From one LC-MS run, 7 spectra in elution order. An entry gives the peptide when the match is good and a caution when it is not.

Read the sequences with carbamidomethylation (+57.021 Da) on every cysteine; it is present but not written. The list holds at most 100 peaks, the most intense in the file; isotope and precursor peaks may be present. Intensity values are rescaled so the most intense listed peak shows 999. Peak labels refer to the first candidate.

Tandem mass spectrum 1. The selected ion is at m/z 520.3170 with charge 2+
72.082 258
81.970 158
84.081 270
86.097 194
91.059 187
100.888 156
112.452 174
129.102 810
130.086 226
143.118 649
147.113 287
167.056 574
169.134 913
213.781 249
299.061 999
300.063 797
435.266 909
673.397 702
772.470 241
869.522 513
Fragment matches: 147.113 (y1), 673.397 (y6), 772.470 (y7), 869.522 (y8), 435.266 (y8++), 129.102 (y1-H2O), 130.086 (y1-NH3), 143.118 (a2), 72.082 (V immonium), 84.081 (K-NH3 immonium)
Peptide matches: {"VAPVVDRGVK": "very likely, 90%"}

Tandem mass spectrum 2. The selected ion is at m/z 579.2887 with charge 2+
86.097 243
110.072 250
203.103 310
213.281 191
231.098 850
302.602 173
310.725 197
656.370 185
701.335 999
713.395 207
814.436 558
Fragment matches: 701.335 (y6), 814.436 (y7), 86.097 (L/I immonium)
Peptide matches: {"ASGQIPGWEGR": "toss-up, 60%", "none of these": "toss-up, 40%"}

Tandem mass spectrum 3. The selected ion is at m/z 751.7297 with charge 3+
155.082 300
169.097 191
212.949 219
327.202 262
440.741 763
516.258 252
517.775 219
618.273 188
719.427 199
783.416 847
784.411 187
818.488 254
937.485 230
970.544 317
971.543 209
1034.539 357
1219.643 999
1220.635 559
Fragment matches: 516.258 (y4), 783.416 (y7), 440.741 (y8++), 937.485 (y9), 1034.539 (y10), 517.775 (y10++), 1219.643 (b12), 970.544 (y10-CH4SO), 155.082 (internal PG), 169.097 (internal PA), 327.202 (internal PTK), 971.543 (y10-CH4SO M+1), 1220.635 (b12 M+1)
Peptide matches: {"SANEPTKPTPPVPGPPAVPM(+15.99)PR": "toss-up, 60%", "none of these": "toss-up, 40%"}

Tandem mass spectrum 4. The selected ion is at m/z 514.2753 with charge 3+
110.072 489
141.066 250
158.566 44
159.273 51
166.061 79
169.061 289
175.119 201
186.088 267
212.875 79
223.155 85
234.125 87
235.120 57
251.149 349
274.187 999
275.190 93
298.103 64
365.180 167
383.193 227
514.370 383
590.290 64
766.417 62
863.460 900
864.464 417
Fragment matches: 175.119 (y1), 274.187 (y2), 766.417 (y6), 863.460 (y7), 186.088 (b2), 169.061 (b2-NH3), 298.103 (b3-NH3), 223.155 (internal LH-CO), 235.120 (internal HP), 251.149 (internal LH), 110.072 (H immonium), 275.190 (y2 M+1), 864.464 (y7 M+1)
Peptide matches: {"ANEILHPYTLDVR": "very likely, 90%"}

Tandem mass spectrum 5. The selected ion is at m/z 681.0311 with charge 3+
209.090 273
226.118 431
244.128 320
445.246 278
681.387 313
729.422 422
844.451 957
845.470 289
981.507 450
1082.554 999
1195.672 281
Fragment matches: 729.422 (y7), 844.451 (y8), 981.507 (y9), 1082.554 (y10), 244.128 (b2), 226.118 (b2-H2O), 445.246 (internal SMLL)
Peptide matches: {"DKGTSMLLITHDLGLAAER": "very likely, 90%"}

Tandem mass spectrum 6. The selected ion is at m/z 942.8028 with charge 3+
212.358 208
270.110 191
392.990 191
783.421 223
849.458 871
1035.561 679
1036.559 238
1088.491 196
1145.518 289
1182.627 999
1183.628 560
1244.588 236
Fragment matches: 849.458 (y8), 1035.561 (y10), 1182.627 (y11), 1088.491 (b9), 1145.518 (b10), 1244.588 (b11), 1036.559 (y10 M+1), 1183.628 (y11 M+1)
Peptide matches: {"LIDTHYSEEGVGETLFSVGNGYLGLR": "toss-up, 60%", "none of these": "toss-up, 40%"}

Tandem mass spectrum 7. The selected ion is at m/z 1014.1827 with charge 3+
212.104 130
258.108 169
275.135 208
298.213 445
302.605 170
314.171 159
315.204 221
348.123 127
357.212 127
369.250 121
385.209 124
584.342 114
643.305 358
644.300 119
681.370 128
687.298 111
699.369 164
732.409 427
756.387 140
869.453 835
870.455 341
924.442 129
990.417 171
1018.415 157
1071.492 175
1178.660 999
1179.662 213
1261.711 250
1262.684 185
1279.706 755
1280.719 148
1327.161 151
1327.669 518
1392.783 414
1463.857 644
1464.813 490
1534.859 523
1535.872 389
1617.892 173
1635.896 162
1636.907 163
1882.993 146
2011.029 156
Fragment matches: 275.135 (y3), 298.213 (b3), 369.250 (b4), 869.453 (b8), 1178.660 (b11), 1279.706 (b12), 1392.783 (b13), 732.409 (b14++), 1534.859 (b15), 1635.896 (b16), 2011.029 (b19), 1327.161 (b26++), 258.108 (y3-NH3), 385.209 (y8-H2O++), 1261.711 (b12-H2O), 1617.892 (b16-H2O), 314.171 (internal LAE), 348.123 (internal TMD), 357.212 (internal TLAA), 870.455 (b8 M+1), 1179.662 (b11 M+1), 1280.719 (b12 M+1), 1535.872 (b15 M+1), 1636.907 (b16 M+1)
Peptide matches: {"AILAEYAHPLVTLAATMDEGADKAAELANA": "very likely, 90%"}

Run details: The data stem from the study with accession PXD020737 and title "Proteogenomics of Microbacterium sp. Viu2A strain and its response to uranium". Sampled organism(s): Microbacterium sp. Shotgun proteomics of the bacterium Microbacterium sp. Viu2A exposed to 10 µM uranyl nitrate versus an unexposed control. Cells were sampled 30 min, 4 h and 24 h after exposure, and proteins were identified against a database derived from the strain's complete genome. Sample conditions: strain: Viu2A. The protease used was trypsin. Data acquired on Q Exactive HF.